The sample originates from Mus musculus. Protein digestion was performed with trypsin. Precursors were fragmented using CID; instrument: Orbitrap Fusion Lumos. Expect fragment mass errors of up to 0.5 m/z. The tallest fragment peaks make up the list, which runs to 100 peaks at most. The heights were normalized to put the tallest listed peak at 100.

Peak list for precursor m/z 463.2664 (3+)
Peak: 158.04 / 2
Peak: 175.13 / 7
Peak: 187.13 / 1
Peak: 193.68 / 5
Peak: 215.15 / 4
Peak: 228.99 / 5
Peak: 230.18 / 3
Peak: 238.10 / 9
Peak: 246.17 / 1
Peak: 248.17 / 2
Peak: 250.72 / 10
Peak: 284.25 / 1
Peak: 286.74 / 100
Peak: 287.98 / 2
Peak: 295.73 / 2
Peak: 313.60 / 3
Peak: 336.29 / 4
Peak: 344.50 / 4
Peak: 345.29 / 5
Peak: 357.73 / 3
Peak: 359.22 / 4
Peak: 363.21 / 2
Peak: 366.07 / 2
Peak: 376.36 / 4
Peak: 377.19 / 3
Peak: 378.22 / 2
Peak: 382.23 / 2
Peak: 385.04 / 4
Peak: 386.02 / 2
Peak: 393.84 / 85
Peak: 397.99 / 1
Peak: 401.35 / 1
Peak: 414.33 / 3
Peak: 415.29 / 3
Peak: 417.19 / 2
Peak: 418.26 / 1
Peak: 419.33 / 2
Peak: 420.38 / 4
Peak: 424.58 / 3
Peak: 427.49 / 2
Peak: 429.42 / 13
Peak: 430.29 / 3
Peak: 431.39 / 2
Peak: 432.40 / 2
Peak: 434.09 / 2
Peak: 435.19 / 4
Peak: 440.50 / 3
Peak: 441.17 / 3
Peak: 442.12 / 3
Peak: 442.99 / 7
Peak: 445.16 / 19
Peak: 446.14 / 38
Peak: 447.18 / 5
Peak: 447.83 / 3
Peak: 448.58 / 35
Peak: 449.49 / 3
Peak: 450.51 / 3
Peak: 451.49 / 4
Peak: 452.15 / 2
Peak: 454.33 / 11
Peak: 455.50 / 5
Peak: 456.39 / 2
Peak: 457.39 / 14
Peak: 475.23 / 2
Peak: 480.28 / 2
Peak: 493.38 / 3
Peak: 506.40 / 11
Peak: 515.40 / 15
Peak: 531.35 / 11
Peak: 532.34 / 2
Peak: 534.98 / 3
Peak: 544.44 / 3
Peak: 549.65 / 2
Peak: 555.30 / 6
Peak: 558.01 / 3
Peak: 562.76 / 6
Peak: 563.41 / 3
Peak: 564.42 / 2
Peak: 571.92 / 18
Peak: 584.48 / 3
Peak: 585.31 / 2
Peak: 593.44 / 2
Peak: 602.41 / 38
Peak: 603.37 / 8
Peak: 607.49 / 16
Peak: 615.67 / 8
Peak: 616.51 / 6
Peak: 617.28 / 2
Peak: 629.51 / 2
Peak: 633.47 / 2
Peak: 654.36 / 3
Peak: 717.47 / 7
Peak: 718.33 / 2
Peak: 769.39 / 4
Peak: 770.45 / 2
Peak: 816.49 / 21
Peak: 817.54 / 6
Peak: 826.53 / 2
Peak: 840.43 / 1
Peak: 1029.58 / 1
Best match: [+229.1629]-RADVDAATLAR
Confidence in the match: 99%
Chemical formula: C55[13C]4H103N18[15N]O19; Monoisotopic mass: 1386.7782 Da; Precursor mass error: -0.6 ppm; Explained intensity: 53%; Bonds covered: 8 of 10; Protein: Desmin (Des, P31001)
Peak labels: b(3)++ at 286.74, b(5)++ at 393.84, y(6) at 602.41, y(8) at 816.49, b(9)++ at 571.92, b(10)++ at 607.49, b(8)++ at 515.40, b(6)++ or a(2) at 429.42, b(8)-H2O++ at 506.40, y(5) at 531.35, y(6) isotope at 603.37, y(1) at 175.13, y(7) at 717.47, b(3)-NH3 at 555.30, y(8) isotope at 817.54, b(1)++ at 193.68, a(3) at 544.44, b(4)-NH3 at 654.36, y(5) isotope at 532.34, y(7) isotope at 718.33, b(8) at 1029.58